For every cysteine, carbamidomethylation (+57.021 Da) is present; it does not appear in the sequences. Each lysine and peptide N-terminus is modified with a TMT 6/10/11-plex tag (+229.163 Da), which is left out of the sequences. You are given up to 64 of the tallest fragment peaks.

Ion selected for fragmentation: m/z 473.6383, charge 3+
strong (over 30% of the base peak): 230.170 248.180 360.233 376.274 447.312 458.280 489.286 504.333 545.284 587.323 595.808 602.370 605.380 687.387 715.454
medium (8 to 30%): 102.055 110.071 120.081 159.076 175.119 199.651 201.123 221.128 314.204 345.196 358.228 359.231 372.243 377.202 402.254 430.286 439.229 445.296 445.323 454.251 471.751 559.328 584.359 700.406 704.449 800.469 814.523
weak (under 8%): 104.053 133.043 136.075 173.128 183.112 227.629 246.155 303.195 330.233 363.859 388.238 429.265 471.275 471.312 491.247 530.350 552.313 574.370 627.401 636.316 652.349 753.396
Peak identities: 230.17 is intact tag; 303.20 is y4++; 314.20 is internal-IVT; 376.27 is y1; 388.24 is b2; 430.29 is y2-NH3; 447.31 is y2; 471.28 is b3-H2O; 489.29 is b3; 504.33 is y3; 584.36 is b4-H2O; 602.37 is b4; 605.38 is y4; 704.45 is y5; 715.45 is b5; 814.52 is b6
Matches: {"SATIIVTGAK": "99%"}
Calculated monoisotopic mass: 1417.8910 Da
Explained intensity: 41%
Bond coverage: 8 of 9
Taxon: Oceanidesulfovibrio marinus
Measured neutral mass: 1417.893 Da
Residues the ladder does not order: S1-A2

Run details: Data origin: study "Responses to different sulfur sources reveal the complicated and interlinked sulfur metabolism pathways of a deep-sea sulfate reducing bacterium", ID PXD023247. The sample derives from Oceanidesulfovibrio marinus. The peptides result from digestion with trypsin. The instrument was Q Exactive Plus, and the fragmentation method was HCD.